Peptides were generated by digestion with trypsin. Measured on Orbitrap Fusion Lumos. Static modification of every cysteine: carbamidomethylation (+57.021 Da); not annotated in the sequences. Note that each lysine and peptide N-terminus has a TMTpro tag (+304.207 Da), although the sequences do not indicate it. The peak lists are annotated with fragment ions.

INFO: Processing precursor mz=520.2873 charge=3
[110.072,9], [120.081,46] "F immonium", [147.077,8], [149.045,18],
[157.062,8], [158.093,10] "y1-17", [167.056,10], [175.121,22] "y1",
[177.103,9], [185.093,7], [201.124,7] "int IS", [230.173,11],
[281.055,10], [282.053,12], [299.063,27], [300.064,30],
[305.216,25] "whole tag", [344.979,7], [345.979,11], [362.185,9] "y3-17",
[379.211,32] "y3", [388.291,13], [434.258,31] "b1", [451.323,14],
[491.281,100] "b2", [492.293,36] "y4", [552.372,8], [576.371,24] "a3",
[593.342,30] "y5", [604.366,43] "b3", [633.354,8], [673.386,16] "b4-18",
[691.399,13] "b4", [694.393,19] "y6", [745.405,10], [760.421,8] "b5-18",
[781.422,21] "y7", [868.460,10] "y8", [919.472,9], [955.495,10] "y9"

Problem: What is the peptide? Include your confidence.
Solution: EGISSSTTLGFR
Match probability: 0.99